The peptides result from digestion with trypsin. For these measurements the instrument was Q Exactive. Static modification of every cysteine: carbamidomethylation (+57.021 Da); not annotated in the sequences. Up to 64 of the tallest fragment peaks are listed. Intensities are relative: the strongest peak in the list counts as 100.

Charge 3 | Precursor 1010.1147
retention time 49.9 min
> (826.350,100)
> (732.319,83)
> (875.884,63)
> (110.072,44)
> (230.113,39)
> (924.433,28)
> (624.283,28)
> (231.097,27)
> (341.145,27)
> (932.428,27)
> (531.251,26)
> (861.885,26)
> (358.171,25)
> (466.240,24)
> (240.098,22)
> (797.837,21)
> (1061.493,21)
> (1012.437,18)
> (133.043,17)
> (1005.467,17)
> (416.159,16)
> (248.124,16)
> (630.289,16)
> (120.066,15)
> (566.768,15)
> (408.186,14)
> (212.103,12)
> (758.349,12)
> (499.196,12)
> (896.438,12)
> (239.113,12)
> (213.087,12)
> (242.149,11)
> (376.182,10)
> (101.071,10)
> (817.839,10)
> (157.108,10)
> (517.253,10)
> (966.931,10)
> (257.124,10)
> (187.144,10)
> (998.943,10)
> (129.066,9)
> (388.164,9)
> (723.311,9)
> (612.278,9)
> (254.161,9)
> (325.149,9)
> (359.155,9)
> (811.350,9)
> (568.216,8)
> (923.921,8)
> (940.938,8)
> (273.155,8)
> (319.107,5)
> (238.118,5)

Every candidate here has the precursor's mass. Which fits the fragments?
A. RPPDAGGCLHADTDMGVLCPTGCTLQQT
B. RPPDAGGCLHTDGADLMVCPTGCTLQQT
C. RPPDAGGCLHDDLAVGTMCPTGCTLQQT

Candidate A. Ion matches (b and y): 18 for A, 12 for B and 12 for C.

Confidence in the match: confident, 99%
Explained peaks: 120.066 y1, 248.124 y2, 376.182 y3, 1005.467 y9, 254.161 b2, 466.240 b4, 811.350 b8, 924.433 b9, 1061.493 b10, 531.251 b10++, 566.768 b11++, 624.283 b12++, 732.319 b14++, 797.837 b15++, 826.350 b16++, 875.884 b17++, 932.428 b18++, 1012.437 b19++, 230.113 y2-H2O, 231.097 y2-NH3, 358.171 y3-H2O, 359.155 y3-NH3, 723.311 b14-H2O++, 817.839 b16-NH3++, 923.921 b18-NH3++, 896.438 a9, 129.066 int AG, 213.087 int PD, 242.149 int LQ, 257.124 int QQ, 319.107 int TGC, 341.145 int PDAG, 388.164 int GGCL, 416.159 int CPTG, 630.289 int PTGCTL, 101.071 Q immonium, 110.072 H immonium, 133.043 C(cam) immonium